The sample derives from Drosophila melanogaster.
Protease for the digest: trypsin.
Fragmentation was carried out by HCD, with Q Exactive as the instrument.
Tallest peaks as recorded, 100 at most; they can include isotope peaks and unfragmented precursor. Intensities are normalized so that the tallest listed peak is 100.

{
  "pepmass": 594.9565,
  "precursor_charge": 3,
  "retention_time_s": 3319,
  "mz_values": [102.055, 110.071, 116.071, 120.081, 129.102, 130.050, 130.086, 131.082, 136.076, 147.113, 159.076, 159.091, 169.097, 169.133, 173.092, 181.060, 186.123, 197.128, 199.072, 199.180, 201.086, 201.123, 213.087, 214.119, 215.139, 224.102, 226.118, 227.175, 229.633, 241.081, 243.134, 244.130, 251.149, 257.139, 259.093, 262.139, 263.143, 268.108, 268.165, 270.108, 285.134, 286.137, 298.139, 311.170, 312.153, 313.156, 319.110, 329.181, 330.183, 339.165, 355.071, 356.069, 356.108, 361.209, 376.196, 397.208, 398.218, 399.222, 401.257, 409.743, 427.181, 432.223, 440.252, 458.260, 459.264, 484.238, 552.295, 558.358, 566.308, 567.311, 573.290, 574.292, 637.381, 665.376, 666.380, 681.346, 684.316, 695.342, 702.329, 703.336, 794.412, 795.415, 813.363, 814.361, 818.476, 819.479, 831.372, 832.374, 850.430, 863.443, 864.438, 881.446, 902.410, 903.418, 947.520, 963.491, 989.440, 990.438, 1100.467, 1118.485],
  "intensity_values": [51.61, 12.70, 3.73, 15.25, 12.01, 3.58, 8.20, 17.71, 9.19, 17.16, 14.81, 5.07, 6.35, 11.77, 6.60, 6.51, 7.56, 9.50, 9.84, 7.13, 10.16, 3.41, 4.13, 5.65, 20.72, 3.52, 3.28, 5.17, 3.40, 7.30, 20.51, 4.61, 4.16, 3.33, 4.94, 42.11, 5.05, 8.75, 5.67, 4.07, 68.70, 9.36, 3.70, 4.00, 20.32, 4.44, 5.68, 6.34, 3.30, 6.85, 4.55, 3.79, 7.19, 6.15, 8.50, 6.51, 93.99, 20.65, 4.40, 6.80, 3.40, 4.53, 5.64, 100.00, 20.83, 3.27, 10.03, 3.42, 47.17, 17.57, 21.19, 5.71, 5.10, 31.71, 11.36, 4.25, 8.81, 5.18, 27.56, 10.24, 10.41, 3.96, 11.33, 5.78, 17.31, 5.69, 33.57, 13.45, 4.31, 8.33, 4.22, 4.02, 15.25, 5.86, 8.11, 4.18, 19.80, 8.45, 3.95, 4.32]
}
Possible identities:
#1 FHIPAVESAEEDPVDK (0.99)
Monoisotopic mass: 1781.8472 Da | Explained intensity: 79% | Backbone bonds with an ion: 13 of 15 | Protein: FACT complex subunit Ssrp1 (Ssrp, Q05344) | Position in protein: 165-180 | Taxon: Drosophila melanogaster | Observed mass: 1781.848 Da
Fragment annotation:
imm(E)	102.06
imm(H)	110.07
imm(F)	120.08
y1-H2O	129.10
y1-NH3	130.09
internal-SA-CO	131.08
y1	147.11
internal-SA	159.08
internal-PA	169.10
internal-PV-CO	169.13
internal-AE-CO	173.09
internal-PV	197.13
internal-AE	201.09
internal-DP	213.09
y4++	229.63
internal-EE-H2O	241.08
y2-H2O	244.13
internal-HI	251.15
a2	257.14
internal-EE	259.09
y2	262.14
y2 isotope	263.14
internal-PAV	268.17
b2	285.13
b2 isotope	286.14
internal-DPV	312.15
internal-DPV isotope	313.16
y3	361.21
internal-PAVE	397.21
b3	398.22
b3 isotope	399.22
internal-DPVD	427.18
b8-H2O++	432.22
y4-H2O	440.25
y4	458.26
y4 isotope	459.26
internal-PAVES	484.24
b5	566.31
b5 isotope	567.31
y5	573.29
y5 isotope	574.29
a6	637.38
b6	665.38
b6 isotope	666.38
y6-H2O	684.32
y6	702.33
y6 isotope	703.34
b7	794.41
b7 isotope	795.42
y7-H2O	813.36
y7-H2O isotope	814.36
y7	831.37
y7 isotope	832.37
b8-H2O	863.44
b8	881.45
y8	902.41
y8 isotope	903.42
y9	989.44
y9 isotope	990.44
y10-H2O	1100.47
y10	1118.49